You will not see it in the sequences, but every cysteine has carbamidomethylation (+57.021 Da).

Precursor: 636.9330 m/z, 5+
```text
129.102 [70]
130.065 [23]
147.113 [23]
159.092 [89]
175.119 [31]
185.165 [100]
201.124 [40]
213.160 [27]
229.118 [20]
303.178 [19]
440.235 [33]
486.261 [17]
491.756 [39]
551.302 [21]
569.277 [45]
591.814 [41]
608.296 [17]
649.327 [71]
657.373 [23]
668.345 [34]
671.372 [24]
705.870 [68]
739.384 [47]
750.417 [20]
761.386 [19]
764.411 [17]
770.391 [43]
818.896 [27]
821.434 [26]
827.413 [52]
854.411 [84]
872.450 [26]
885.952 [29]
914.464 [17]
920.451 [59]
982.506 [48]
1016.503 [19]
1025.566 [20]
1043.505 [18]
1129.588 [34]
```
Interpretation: VISEREKEISGLWNELDSLKDAVEHQR, confident
PTMs: none
Molecular formula: C137H222N40O47
Calculated mass: 3179.6211 Da
Precursor mass error: +2.4 ppm
Protein match: Kinectin (KTN1, Q86UP2)
Location: 1000-1026
Protein's organism: Homo sapiens
Neutral mass: 3179.629 Da
Order taken from the database: V1-I2, S3-E8, I9-L12, S18-L19
Labelled peaks:
ion	m/z
a2	185.165
imm(W)	159.092
y7	854.411
y11++	649.327
y12++	705.870
y15++	920.451
y14++	827.413
y8	982.506
y6	739.384
y4	569.277
y13++	770.391
y10++	591.814
IS internal	201.124
y8++	491.756
y5	668.345
y3	440.235
y1	175.119
b15++	885.952
y14-NH3++	818.896
b2	213.160
b14++	821.434
b12++	671.372
LD internal	229.118
y2	303.178
y13-H2O++	761.386
b24+++	914.464
b8++	486.261
b13++	764.411

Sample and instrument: Material from Homo sapiens was analysed. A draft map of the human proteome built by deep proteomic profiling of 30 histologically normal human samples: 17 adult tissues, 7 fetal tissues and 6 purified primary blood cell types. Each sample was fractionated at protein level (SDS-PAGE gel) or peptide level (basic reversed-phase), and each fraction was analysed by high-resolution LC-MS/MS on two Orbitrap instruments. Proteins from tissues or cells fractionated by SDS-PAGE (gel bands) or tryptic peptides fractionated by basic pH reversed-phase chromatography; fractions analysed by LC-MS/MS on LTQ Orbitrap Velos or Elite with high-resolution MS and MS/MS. Conditions of this sample: clinical group: histologically normal; time: adult; material: natural killer cells; extract: basic reversed-phase peptide fractionation; method: basic reversed-phase fractionation, LTQ Orbitrap Elite; fraction: 15. Proteins were digested with trypsin. Fragmentation mode: HCD.